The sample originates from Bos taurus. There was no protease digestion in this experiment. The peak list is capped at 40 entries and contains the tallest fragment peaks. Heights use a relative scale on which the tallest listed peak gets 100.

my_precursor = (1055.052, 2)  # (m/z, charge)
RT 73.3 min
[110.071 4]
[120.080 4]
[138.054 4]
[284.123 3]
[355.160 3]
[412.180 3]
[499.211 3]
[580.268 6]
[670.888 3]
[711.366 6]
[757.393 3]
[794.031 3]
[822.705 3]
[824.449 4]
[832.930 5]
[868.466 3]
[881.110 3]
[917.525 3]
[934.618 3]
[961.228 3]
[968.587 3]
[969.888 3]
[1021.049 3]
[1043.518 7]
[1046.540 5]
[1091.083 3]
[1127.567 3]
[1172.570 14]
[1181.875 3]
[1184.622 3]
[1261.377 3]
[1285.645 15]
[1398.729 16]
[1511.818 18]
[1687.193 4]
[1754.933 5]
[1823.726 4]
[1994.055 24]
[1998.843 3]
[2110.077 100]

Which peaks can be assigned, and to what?
mz,ion
1043.518,y(8)
1172.570,y(9)
1285.645,y(10)
1398.729,y(11)
1511.818,y(12)
1754.933,y(15)
1994.055,y(18)
284.123,b(3)
355.160,b(4)
412.180,b(5)
499.211,b(6)
711.366,b(8)
824.449,b(9)
580.268,b(7)-H2O
1046.540,p-NH3++
110.071,H immonium
120.080,F immonium

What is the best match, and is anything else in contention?
DPAAGSVILLENLRFHVEE - confident, 99%

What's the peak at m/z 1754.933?
Assignment for m/z 1754.933: y(15), i.e. the last 15 residues (GSVILLENLRFHVEE), charge 1+.